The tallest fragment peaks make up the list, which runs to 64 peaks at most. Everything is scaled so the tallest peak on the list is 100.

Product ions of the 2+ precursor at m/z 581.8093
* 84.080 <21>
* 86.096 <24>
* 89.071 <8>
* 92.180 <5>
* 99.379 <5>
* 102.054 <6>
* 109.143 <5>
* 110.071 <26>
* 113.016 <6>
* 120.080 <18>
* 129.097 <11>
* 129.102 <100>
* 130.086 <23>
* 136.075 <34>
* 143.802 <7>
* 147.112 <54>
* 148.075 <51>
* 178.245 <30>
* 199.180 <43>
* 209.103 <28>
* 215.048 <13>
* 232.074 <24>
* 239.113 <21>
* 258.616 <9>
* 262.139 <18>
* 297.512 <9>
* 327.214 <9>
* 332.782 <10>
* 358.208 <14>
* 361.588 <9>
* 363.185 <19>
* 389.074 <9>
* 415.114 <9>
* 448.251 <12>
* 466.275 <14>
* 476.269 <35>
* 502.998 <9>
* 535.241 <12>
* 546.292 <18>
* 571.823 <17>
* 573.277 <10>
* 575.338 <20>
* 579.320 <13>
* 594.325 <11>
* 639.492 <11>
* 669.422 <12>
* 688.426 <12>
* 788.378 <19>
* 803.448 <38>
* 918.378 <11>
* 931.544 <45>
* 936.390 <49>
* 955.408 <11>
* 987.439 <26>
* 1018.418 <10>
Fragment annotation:
y1 +K: 147.11
y2 +D: 262.14
y3 +T: 363.19
y4 +L: 476.27
y5 +V: 575.34
y6 +I: 688.43
y7 +D: 803.45
y8 +K: 931.54
y8++: 466.28
y9++ +C[+57.0215]: 546.29
b2 +AC[+57.0215]: 232.07
y1-H2O: 129.10
y1-NH3: 130.09
imm K-NH3: 84.08
imm L/I: 86.10
Proposed peptide: AC[+57.0215]KDIVLTDK
Est. probability: 0.99
PTMs: carbamidomethylation on C2
Calculated mass: 1161.6064 Da
Bonds covered: 9 of 9
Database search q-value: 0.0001

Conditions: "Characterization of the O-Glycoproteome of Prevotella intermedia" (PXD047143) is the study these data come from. Sample source (organism): Prevotella intermedia ATCC 25611 = DSM 20706. Sample details: strain: ATCC 25611. Proteins were digested with trypsin. MS instrument: Orbitrap Fusion Lumos.